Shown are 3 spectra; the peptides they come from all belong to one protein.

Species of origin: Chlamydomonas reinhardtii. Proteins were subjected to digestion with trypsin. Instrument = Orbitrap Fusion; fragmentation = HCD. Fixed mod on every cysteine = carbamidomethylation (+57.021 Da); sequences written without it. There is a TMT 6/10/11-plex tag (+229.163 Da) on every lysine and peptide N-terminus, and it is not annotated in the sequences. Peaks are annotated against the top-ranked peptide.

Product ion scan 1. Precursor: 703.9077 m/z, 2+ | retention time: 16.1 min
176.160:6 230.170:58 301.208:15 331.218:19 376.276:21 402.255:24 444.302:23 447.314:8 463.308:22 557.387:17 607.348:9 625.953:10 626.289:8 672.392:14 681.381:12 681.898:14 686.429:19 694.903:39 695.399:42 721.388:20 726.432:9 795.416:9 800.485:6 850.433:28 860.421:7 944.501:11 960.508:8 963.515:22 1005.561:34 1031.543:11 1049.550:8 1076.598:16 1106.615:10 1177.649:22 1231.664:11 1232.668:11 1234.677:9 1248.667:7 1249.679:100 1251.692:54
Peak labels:
m/z 376.276: y1
m/z 447.314: y2
m/z 607.348: y3
m/z 721.388: y4
m/z 850.433: y5
m/z 963.515: y6
m/z 1076.598: y7
m/z 331.218: b1
m/z 444.302: b2
m/z 557.387: b3
m/z 686.429: b4
m/z 960.508: b6
m/z 1031.543: b7
m/z 694.903: prec-H2O^2
m/z 695.399: prec-NH3^2
m/z 230.170: cleaved tag
Peptide matches: {"TLIENCAK": "firm"}

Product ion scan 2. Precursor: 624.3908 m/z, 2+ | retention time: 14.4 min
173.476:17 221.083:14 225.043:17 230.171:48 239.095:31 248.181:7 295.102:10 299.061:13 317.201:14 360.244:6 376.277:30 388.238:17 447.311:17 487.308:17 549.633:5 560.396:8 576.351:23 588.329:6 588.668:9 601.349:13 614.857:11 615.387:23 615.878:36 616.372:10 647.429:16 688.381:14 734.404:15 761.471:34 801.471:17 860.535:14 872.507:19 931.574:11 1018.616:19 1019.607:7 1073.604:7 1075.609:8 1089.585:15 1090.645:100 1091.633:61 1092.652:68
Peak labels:
m/z 376.277: y1
m/z 447.311: y2
m/z 560.396: y3
m/z 647.429: y4
m/z 761.471: y5
m/z 860.535: y6
m/z 931.574: y7
m/z 317.201: b1
m/z 388.238: b2
m/z 487.308: b3
m/z 601.349: b4
m/z 688.381: b5
m/z 801.471: b6
m/z 872.507: b7
m/z 360.244: a2
m/z 615.387: prec-H2O^2
m/z 615.878: prec-NH3^2
m/z 230.171: cleaved tag
Peptide matches: {"SAVNSLAK": "firm"}

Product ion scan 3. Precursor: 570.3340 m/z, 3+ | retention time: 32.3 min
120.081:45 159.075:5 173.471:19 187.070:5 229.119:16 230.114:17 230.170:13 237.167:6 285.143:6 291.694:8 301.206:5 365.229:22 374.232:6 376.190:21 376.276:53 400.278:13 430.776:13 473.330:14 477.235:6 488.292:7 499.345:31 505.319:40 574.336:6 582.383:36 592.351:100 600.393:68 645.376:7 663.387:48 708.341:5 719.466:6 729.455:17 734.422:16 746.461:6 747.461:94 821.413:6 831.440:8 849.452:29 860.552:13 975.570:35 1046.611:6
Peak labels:
m/z 376.276: y1
m/z 505.319: y2
m/z 592.351: y3
m/z 663.387: y4
m/z 734.422: y5
m/z 849.452: y6
m/z 301.206: b1
m/z 400.278: b2
m/z 499.345: b3
m/z 600.393: b4
m/z 747.461: b5
m/z 860.552: b6
m/z 975.570: b7
m/z 1046.611: b8
m/z 488.292: y2-NH3
m/z 574.336: y3-H2O
m/z 645.376: y4-H2O
m/z 831.440: y6-H2O
m/z 582.383: b4-H2O
m/z 729.455: b5-H2O
m/z 719.466: a5
m/z 159.075: int(AS)
m/z 187.070: int(DA)
m/z 229.119: int(LD)
m/z 230.114: int(AAS)
m/z 376.190: int(FLD)
m/z 477.235: int(TFLD)
m/z 120.081: Imm-F
m/z 230.170: cleaved tag
Peptide matches: {"AVVTFLDAASEK": "firm"}

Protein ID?
RNA cytidine acetyltransferase (CHLRE_03g192850v5, A0A2K3DYI2).

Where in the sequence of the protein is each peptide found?
TLIENCAK (11-18), AVVTFLDAASEK (266-277), SAVNSLAK (602-609).

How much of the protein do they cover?
The peptides include 28 of the 1093 residues of the protein (3%).